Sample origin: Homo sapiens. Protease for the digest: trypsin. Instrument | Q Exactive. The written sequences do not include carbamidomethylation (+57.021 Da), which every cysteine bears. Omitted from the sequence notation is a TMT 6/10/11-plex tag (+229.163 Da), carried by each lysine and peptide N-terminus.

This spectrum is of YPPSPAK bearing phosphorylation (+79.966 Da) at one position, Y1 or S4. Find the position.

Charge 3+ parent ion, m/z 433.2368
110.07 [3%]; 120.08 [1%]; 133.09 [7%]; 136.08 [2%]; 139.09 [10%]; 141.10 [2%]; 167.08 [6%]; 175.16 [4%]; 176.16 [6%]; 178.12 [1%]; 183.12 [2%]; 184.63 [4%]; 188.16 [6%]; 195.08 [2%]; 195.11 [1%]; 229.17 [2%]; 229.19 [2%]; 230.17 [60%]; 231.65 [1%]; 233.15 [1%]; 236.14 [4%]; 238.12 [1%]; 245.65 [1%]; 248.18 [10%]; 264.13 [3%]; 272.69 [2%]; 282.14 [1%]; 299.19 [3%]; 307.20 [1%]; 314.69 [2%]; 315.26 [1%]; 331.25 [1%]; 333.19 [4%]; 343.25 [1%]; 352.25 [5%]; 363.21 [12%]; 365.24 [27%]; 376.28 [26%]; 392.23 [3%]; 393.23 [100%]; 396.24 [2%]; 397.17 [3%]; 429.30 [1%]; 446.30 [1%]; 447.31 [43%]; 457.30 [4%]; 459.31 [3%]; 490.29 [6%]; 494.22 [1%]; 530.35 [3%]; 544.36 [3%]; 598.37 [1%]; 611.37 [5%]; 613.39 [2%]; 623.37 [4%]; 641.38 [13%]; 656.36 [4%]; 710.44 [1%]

S4 is the modified position, so the peptide reads YPPS(ph)PAK. b1+ at 393.23 and b2+ at 490.29 can be matched with the modification on S4, but not with it on Y1.

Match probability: 0.99
Fragment assignments:
y1+: 376.28
y2+: 447.31
y3+: 544.36
y3++: 272.69
b1+: 393.23
b2+: 490.29
y2-H2O+: 429.30
y4-H3PO4+: 613.39
y4-H3PO4++: 307.20
y5-H3PO4+: 710.44
b4-H3PO4+: 656.36
a1+: 365.24
int. PP: 195.11
immonium Y: 136.08
cleaved tag: 230.17